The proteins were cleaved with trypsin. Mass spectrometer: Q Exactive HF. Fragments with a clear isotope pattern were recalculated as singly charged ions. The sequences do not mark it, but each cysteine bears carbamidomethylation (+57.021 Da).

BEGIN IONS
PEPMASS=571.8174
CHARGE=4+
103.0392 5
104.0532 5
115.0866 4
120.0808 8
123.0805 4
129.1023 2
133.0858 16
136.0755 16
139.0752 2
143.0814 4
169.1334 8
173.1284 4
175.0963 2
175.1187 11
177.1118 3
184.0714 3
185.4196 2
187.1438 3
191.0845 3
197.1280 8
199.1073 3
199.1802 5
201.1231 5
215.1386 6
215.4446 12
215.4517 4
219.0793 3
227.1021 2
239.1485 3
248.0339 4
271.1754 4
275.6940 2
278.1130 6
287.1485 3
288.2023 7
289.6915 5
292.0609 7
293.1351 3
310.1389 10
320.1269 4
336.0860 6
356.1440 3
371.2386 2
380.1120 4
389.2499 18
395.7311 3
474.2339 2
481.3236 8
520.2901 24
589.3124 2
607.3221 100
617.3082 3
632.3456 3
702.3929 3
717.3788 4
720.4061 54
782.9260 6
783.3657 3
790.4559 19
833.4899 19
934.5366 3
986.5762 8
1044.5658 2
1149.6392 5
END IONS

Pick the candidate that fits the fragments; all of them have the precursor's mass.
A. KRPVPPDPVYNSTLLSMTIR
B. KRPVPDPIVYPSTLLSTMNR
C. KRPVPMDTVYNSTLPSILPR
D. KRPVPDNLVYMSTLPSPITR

It's A: KRPVPPDPVYNSTLLSMTIR.

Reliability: 0.99
Labelled peaks: 104.05 = imm. M; 136.08 = imm. Y; 169.13 = internal PV-CO; 173.13 = internal LS-CO; 175.12 = y1; 187.14 = internal TL-CO; 191.08 = internal SM-CO; 197.13 = internal PV; 201.12 = internal LS; 215.14 = internal TL; 219.08 = internal SM; 271.18 = y2-NH3; 278.11 = internal YN; 288.20 = y2; 289.69 = b5(2+); 310.14 = internal PPD; 320.13 = internal SMT; 371.24 = y3-H2O; 389.25 = y3; 395.73 = b7(2+); 474.23 = internal PVYN; 481.32 = b4; 520.29 = y4; 589.31 = y5-H2O; 607.32 = y5; 632.35 = b11(2+); 702.39 = y6-H2O; 717.38 = b13-H2O(2+); 720.41 = y6; 782.93 = b14(2+); 790.46 = b7; 833.49 = y7; 934.54 = y8; 986.58 = b9; 1149.64 = b10